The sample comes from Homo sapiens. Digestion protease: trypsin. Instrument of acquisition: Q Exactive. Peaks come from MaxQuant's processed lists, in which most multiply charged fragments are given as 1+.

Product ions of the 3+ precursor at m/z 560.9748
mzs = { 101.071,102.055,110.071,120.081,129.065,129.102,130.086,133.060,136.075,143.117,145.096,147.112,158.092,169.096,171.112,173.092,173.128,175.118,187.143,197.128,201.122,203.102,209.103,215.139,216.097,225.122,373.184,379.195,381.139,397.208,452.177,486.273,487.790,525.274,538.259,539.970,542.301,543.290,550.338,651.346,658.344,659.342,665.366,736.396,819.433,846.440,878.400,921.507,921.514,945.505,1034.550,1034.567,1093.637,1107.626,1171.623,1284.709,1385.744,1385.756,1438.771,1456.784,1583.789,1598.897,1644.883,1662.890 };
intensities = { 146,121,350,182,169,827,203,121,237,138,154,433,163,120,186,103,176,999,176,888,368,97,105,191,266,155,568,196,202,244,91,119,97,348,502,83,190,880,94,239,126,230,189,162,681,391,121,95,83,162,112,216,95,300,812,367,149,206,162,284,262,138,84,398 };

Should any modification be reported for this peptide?
Yes - cyclisation to pyroglutamate on the N-terminus and oxidation on M12.

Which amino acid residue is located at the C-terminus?
Lysine, symbol K.

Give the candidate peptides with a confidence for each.
(pyro)-QIATLHAQVADM(ox)KKK (99%)

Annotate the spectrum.
mz,ion
101.071,immonium Q
110.071,immonium H
129.102,y1-H2O
130.086,y1-NH3
147.112,y1
197.128,a2
225.122,b2
379.195,b4-H2O
397.208,b4
550.338,y4
665.366,y5
736.396,y6
846.440,b8
945.505,b9
1034.567,y9
1107.626,y10-CH4SO
1171.623,y10
1284.709,y11
1385.756,y12
1438.771,y13-H2O
1456.784,y13

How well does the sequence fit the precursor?
With a calculated m/z of 560.9749, the error comes to -0.2 ppm.

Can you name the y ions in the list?
y1, y4, y5, y6, y9, y10, y11, y12 and y13.

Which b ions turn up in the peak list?
b2, b4, b8 and b9.

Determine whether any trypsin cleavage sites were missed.
The number of missed sites is 2: after K13 and K14.